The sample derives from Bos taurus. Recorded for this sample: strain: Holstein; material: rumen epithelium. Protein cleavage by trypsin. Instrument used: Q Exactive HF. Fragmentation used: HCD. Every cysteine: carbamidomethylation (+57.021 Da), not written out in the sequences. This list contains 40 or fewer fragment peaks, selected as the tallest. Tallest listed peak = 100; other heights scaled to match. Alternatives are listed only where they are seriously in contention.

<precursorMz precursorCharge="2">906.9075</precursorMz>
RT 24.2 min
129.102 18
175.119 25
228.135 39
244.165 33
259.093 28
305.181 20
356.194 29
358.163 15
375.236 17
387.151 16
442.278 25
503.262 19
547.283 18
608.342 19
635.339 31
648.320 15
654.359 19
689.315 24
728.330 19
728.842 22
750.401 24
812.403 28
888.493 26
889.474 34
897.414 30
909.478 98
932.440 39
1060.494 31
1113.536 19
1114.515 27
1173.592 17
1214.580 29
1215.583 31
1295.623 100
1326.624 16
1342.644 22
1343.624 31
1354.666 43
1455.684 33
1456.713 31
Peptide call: EEVCPSSDPASPDLGPR
Confidence in the match: 90%
PTMs: only the fixed ones
Formula: C74H117N21O30S
Calculated mass: 1811.7996 Da
Explained intensity: 31%
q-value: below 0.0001
Species: Bos taurus
Precursor neutral mass: 1811.800 Da
Peak annotations:
175.119 y1
259.093 b2
358.163 b3
387.151 int PSSD
442.278 y4
648.320 y13^2+
654.359 y6
728.330 y14^2+
909.478 y9
1295.623 y13
Looks chimeric with: VQQLQTSVDQHGDSLR (2+), giving b2 228.135, b3 356.194, y3 375.236, y5 547.283, y7 812.403, y10 1113.536, y11 1214.580, y12 1342.644